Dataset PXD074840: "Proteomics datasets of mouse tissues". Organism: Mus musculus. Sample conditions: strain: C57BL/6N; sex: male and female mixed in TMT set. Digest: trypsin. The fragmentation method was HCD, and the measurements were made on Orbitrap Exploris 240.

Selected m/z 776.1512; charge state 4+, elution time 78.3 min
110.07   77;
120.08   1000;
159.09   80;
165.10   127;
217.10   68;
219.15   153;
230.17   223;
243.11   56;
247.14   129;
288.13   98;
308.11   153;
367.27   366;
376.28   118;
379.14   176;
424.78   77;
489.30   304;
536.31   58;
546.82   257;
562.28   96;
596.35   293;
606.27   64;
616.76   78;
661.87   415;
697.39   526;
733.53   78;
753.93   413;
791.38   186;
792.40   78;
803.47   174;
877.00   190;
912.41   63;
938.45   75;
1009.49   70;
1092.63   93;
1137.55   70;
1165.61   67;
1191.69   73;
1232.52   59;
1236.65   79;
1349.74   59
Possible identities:
- FC(+57.02)ALNWENQSVFVLAMVDEDK(+229.16)K(+229.16), probability 99%
Modifications: carbamidomethylation on C2, a TMT 6/10/11-plex tag on K21 and a TMT 6/10/11-plex tag on K22
Elemental formula: C134[13C]8H219N31[15N]2O40S2
Theoretical neutral mass: 3100.5768 Da
Cleavages seen: 14 of 21
Taxon: Mus musculus
Identified fragments: y1 (376.28), y2 (733.53), y2++ (367.27), y3++ (424.78), y4++ (489.30), y5 (1092.63), y5++ (546.82), y6 (1191.69), y6++ (596.35), y7++ (661.87), y8++ (697.39), y9++ (753.93), y10++ (803.47), y11++ (877.00), b2 (308.11), b3 (379.14), b5 (606.27), b10-H2O (1232.52), internal-VF-CO (219.15), internal-NQ (243.11), internal-VF (247.14), imm. F (120.08), imm. W (159.09), whole tag (230.17)